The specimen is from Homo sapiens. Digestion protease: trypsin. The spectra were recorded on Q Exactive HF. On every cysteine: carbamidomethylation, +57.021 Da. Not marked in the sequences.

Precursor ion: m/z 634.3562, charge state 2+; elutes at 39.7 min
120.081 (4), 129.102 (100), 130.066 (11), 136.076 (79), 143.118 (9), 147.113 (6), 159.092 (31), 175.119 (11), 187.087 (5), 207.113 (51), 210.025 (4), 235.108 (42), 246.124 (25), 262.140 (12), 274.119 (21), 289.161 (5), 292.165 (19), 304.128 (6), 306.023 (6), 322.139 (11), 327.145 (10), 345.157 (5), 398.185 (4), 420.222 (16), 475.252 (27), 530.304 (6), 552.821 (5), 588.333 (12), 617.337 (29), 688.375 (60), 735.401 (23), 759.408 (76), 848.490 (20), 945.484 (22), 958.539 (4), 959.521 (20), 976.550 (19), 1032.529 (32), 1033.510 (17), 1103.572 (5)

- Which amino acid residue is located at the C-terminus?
  Lysine, symbol K.

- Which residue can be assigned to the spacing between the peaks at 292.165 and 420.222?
  The separation is 128.057, consistent with glutamine (Q) at residue mass 128.059.

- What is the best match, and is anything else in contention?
  YKQIFLGGVDK
Probability correct: 0.99
Not ruled out: none close

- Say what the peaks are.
  120.08 imm. F
129.10 y1-H2O
136.08 imm. Y
147.11 y1
262.14 y2
292.17 b2
420.22 b3
475.25 y5
552.82 y10++
588.33 y6
735.40 y7
848.49 y8
958.54 y9-H2O
959.52 y9-NH3
976.55 y9
1103.57 b10-H2O

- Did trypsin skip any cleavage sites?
  Number missed: 1, directly after K2.

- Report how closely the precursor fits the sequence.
  Error in ppm: +0.5 (calculated m/z 634.3559).

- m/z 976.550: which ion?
  The signal at m/z 976.550 is annotated y9: the last 9 residues (QIFLGGVDK), charge 1+.

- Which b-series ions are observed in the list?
  b2 and b3.